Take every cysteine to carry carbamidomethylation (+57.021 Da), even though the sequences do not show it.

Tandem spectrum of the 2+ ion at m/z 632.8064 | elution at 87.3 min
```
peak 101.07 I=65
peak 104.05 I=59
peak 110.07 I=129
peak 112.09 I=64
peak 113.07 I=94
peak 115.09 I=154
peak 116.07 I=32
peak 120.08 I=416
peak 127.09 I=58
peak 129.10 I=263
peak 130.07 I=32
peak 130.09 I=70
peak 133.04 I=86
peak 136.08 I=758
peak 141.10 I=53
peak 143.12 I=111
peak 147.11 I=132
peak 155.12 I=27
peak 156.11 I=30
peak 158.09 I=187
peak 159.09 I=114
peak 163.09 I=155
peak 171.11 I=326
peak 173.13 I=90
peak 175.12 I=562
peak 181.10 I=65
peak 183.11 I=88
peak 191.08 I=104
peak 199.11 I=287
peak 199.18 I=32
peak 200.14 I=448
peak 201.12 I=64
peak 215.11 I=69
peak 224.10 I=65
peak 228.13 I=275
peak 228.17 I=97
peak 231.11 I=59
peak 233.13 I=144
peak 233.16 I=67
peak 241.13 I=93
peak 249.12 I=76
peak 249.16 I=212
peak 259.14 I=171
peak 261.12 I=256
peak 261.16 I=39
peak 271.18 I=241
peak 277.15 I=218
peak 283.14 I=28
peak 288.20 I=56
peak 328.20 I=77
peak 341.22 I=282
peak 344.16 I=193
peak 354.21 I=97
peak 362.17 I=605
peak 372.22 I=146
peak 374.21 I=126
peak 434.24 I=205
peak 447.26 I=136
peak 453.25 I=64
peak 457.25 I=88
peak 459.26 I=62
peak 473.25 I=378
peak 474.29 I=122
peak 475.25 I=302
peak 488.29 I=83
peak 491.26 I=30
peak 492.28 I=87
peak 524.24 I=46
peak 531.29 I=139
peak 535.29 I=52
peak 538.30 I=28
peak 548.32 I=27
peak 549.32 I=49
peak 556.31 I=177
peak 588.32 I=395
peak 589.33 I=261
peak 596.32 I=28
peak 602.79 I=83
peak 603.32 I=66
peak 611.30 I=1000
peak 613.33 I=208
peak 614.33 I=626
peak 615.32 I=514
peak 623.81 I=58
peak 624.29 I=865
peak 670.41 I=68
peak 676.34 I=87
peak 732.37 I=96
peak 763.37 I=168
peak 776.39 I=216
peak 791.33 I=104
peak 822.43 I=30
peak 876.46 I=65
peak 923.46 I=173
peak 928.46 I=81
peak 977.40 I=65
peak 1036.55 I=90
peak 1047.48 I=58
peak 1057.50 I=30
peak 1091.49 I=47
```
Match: [Carbamyl]-FEGREEWLR (very likely, 85%)
Modified residues: carbamylation on the N-terminus
Ions assigned: R-NH3 immonium = 112.09, F immonium = 120.08, y1-NH3+ = 158.09, W immonium = 159.09, a1+ = 163.09, y1+ = 175.12, b1+ = 191.08, y2-NH3+ = 271.18, y2+ = 288.20, y7++ = 473.25, y3+ = 474.29, y4+ = 603.32, parent-H2O++ = 623.81, parent-NH3++ = 624.29, y5+ = 732.37, b6+ = 791.33, y7-NH3+ = 928.46, b7+ = 977.40, y8-NH3+ = 1057.50

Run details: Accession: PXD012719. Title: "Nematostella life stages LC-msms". The sample was obtained from Nematostella vectensis. The proteins were cleaved with trypsin. Peptides were fragmented with HCD and the spectra were recorded on Q Exactive.